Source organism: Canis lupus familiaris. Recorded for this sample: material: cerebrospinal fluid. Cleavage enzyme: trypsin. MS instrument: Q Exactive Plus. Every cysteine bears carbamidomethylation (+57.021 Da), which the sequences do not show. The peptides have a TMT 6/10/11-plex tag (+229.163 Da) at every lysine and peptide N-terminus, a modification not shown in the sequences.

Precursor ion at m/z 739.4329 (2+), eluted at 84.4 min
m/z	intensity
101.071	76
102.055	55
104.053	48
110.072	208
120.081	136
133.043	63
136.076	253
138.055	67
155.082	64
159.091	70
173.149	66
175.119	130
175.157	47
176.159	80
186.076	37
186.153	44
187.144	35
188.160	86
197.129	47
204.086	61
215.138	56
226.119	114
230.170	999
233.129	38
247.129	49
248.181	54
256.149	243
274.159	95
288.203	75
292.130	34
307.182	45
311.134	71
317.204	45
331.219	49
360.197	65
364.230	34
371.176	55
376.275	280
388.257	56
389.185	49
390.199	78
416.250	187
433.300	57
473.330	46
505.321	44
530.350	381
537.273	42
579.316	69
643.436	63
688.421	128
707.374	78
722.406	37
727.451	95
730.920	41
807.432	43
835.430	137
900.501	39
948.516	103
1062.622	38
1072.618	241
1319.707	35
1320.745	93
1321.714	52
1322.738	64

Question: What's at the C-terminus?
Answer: Lysine (K)

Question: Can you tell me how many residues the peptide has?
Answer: It has 8 residues.

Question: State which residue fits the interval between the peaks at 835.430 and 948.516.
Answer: The gap amounts to 113.086; the matching residue is leucine or isoleucine (L/I) at residue mass 113.084.

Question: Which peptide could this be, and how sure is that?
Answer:
1. WYQQLPGK - 0.99

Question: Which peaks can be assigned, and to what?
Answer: 101.071 imm. Q, 136.076 imm. Y, 159.091 imm. W, 230.170 intact tag, 376.275 y1, 388.257 a1, 416.250 b1, 433.300 y2, 530.350 y3, 579.316 b2, 643.436 y4, 707.374 b3, 730.920 precursor-NH3^2+, 807.432 a4, 835.430 b4, 948.516 b5, 1062.622 y7

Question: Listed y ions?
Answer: y1, y2, y3, y4 and y7.